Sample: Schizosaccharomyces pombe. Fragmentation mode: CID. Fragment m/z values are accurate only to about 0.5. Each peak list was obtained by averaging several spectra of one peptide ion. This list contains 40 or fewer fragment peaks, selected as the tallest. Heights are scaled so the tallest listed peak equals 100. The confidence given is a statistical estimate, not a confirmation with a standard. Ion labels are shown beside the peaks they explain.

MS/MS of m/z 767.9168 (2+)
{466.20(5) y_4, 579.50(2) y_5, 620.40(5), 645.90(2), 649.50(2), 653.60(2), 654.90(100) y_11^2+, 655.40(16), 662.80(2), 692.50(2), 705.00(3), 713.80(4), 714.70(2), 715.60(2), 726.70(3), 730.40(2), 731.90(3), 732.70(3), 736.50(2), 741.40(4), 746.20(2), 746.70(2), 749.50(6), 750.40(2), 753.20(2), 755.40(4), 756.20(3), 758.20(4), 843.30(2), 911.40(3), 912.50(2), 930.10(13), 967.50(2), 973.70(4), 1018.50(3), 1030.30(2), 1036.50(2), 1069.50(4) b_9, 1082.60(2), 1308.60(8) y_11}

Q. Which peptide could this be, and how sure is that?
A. {"IIPEDFQIIGYAR": "secure"}

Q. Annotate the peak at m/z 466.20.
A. Peak m/z 466.20 -> y_4: the last 4 residues (GYAR), charge 1+.

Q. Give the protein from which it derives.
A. Glucose-6-phosphate 1-dehydrogenase gcd1 (gcd1, O59812), residues 30 to 42.

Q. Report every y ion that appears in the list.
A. y4, y5 and y11.

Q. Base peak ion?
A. The ion y_11^2+ accounts for m/z 654.90: the last 11 residues (PEDFQIIGYAR), charge 2+.